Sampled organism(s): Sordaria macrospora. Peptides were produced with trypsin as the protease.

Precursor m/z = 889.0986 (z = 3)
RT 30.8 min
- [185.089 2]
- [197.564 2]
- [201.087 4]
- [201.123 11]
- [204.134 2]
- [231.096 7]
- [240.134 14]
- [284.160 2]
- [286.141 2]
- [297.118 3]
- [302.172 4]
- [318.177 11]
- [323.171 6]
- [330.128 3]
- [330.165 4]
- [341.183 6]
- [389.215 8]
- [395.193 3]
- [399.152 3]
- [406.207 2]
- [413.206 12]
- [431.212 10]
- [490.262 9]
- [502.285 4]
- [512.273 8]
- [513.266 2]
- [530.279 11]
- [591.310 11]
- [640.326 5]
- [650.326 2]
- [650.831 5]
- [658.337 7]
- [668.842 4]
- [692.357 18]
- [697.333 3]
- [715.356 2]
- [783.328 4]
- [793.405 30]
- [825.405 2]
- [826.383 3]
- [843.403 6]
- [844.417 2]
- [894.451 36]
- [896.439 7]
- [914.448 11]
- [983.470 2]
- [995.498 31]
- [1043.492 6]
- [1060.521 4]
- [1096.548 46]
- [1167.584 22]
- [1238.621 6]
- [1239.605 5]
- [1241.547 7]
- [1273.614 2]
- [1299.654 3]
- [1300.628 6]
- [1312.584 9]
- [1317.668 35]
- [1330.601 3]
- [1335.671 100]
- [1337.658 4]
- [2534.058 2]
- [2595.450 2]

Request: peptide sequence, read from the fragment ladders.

The precursor has m/z 889.0986 and charge 3+, which gives a neutral mass of 2664.274 Da.

y ladder (C-terminus first), start = water + proton (19.018):
y2 204.134: +185.116 = maybe G + K; order not shown
y? 318.177: +114.043 = a gap consistent with N, or G + G
y? 389.215: +71.038 = A
y? 490.262: +101.047 = T
y? 591.310: +101.048 = T
y? 692.357: +101.047 = T
y? 793.405: +101.048 = T
y? 894.451: +101.046 = T
y? 995.498: +101.047 = T
y? 1096.548: +101.050 = T
y? 1167.584: +71.036 = A
y? 1238.621: +71.037 = A
y? 1335.671: +97.050 = P
Gap from the last y ion to MH+: 1329.61 = a gap of unknown composition

Start at 1.007 (a proton) and follow the b series from the N-terminus:
b2 201.123: +200.116 = maybe L/I + S, or T + V; order not shown
b3 302.172: +101.049 = T
b4 431.212: +129.040 = E
b5 530.279: +99.067 = V
b6 658.337: +128.058 = Q
b7 715.356: +57.019 = G
b9 914.448: +199.092 = maybe A + Q; order not shown
b10 1043.492: +129.044 = E
b? 1330.601: +287.109 = maybe T + W; order not shown

Together the steps give [200.116 Da]TEVQG[199.092 Da]E[287.109 Da]PAATTTTTTTA[114.043 Da][185.116 Da], with each open stretch written as its mass.

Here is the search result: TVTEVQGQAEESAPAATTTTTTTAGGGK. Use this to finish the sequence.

Gap 200.116 -> TV (200.116)
Gap 199.092 -> QA (199.096)
Gap 287.109 -> ESA (287.112)
Gap 114.043 -> GG (114.043)
Gap 185.116 -> GK (185.116)
Whole peptide: calculated 2664.273 Da, measured 2664.274.

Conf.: very strong
Fragment assignments: 201.09 -> int AE, 201.12 -> b2, 204.13 -> y2, 231.10 -> int TE, 240.13 -> int APA, 284.16 -> b3-H2O, 302.17 -> b3, 318.18 -> y4, 330.13 -> int AEE, 330.17 -> int VTE, 341.18 -> int PAAT, 389.22 -> y5, 413.21 -> b4-H2O, 431.21 -> b4, 490.26 -> y6, 502.29 -> a5, 512.27 -> b5-H2O, 530.28 -> b5, 591.31 -> y7, 640.33 -> b6-H2O, 658.34 -> b6, 692.36 -> y8, 715.36 -> b7, 793.41 -> y9, 825.41 -> b8-H2O, 894.45 -> y10, 896.44 -> b9-H2O, 914.45 -> b9, 995.50 -> y11, 1043.49 -> b10, 1096.55 -> y12, 1167.58 -> y13, 1238.62 -> y14, 1273.61 -> y27-H2O++, 1317.67 -> y15-H2O, 1330.60 -> b13, 1335.67 -> y15